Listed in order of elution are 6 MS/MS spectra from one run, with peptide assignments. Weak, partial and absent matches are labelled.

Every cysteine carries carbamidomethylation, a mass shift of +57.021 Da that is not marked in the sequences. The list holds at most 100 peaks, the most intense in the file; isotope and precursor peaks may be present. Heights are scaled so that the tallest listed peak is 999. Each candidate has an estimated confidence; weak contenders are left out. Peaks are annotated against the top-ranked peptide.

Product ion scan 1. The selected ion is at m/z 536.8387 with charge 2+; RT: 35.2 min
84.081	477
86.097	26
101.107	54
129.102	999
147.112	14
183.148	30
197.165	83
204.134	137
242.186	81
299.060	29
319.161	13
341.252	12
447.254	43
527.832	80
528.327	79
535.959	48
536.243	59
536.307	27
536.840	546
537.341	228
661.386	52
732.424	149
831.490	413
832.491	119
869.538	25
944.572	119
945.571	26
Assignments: 147.112 is y1 +K | 204.134 is y2 +G | 319.161 is y3 +D | 447.254 is y4 +K | 661.386 is y6 +TI | 732.424 is y7 +A | 831.490 is y8 +V | 944.572 is y9 +I | 242.186 is b2 +KI | 341.252 is b3 +V | 869.538 is b8 | 129.102 is y1-H2O | 101.107 is a1 | 527.832 is p-H2O²⁺ | 536.840 is p²⁺ | 84.081 is imm(K-NH3) | 86.097 is imm(L/I) | 537.341 is p²⁺ M+1 | 832.491 is y8 M+1 | 945.571 is y9 M+1
Best match: KIVATIKDGK 99%

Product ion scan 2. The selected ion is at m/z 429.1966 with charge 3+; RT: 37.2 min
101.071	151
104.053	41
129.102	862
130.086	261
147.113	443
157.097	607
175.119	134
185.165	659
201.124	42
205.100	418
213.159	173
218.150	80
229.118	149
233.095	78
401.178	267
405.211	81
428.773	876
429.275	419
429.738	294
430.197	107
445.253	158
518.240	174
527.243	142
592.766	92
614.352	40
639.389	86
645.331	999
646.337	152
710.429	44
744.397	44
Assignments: 147.113 is y1 +K | 405.211 is y7²⁺ | 527.243 is y9²⁺ +ED | 592.766 is y10²⁺ +M | 233.095 is b2 +TM | 129.102 is y1-H2O | 130.086 is y1-NH3 | 518.240 is y9-H2O²⁺ | 205.100 is a2 | 101.071 is imm(Q) | 104.053 is imm(M)
Best match: TMEDGAKDYQK 90%

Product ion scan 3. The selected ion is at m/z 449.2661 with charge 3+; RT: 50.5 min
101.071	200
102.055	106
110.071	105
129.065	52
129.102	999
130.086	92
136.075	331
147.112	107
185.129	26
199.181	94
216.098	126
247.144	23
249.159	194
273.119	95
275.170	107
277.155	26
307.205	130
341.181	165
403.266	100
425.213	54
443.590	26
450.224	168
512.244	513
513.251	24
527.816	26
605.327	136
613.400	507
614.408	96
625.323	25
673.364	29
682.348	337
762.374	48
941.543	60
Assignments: 147.112 is y1 +K | 275.170 is y3 +GA | 403.266 is y4 +K | 613.400 is y6 +PL | 307.205 is y6²⁺ | 941.543 is y9 +AEQ | 527.816 is y10²⁺ +L | 605.327 is b5 | 129.102 is y1-H2O | 130.086 is y1-NH3 | 443.590 is p-NH3³⁺ | 101.071 is imm(Q) | 102.055 is imm(E) | 136.075 is imm(Y) | 614.408 is y6 M+1
Best match: KYLAEQPLKGAK 99%

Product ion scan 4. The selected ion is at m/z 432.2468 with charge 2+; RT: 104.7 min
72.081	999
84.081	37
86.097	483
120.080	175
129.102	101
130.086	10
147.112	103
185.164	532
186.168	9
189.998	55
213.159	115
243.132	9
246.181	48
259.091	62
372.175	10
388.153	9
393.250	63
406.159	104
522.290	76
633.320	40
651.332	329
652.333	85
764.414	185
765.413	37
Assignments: 147.112 is y1 +K | 246.181 is y2 +V | 393.250 is y3 +F | 522.290 is y4 +E | 651.332 is y5 +E | 764.414 is y6 +L | 213.159 is b2 +VL | 129.102 is y1-H2O | 130.086 is y1-NH3 | 633.320 is y5-H2O | 185.164 is a2 | 243.132 is internal LE | 259.091 is internal EE | 372.175 is internal LEE | 406.159 is internal EEF | 72.081 is imm(V) | 84.081 is imm(K-NH3) | 86.097 is imm(L/I) | 120.080 is imm(F) | 186.168 is a2 M+1 | 652.333 is y5 M+1 | 765.413 is y6 M+1
Best match: VLEEFVK 99%

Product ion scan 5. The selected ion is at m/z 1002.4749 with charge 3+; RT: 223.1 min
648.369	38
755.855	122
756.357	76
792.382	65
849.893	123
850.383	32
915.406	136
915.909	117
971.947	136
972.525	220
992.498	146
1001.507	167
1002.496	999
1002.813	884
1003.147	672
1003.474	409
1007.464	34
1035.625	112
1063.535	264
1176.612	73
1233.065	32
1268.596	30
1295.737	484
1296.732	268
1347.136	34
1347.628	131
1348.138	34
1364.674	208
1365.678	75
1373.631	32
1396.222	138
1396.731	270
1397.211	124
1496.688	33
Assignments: 792.382 is y7 | 992.498 is y9 +TV | 1063.535 is y10 +A | 1176.612 is y11 +L | 1364.674 is y13 +GM | 1373.631 is b15 | 755.855 is b16²⁺ +H | 915.406 is b19²⁺ +MGM | 971.947 is b20²⁺ +L | 1007.464 is b21²⁺ +A | 756.357 is b16²⁺ M+1 | 915.909 is b19²⁺ M+1 | 1365.678 is y13 M+1
Best match: GAALSAAGMDRVTGDHMGMLATVMNGLAMR 90%

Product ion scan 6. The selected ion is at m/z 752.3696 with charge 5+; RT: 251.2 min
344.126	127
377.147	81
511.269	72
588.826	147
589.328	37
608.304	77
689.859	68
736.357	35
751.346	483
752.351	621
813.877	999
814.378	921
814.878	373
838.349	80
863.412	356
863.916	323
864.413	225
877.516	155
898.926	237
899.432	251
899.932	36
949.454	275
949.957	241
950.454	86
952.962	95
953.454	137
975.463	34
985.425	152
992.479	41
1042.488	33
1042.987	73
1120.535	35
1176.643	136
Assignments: 608.304 is y5 | 736.357 is y6 +Q | 992.479 is y8 +QQ | 1120.535 is y9 +Q | 952.962 is y16²⁺ | 877.516 is b8 | 1176.643 is b11 +PMA | 588.826 is b11²⁺ | 689.859 is b13²⁺ +MA | 344.126 is internal PMD | 377.147 is internal FGGD | 589.328 is b11²⁺ M+1
Best match: VSLVHIVEPMAMAFGGDVPMDLSQLQQQQFDQAK 60%

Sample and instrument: Biological source: Pseudomonas putida KT2440. Experimental condition: strain: PaW85 (KT2440 isogenic); material: whole cells; genotype: truA deletion; medium: M9 glucose + casamino acids; time: mid-log phase. Cleaved with trypsin. Instrument of acquisition: LTQ Orbitrap XL.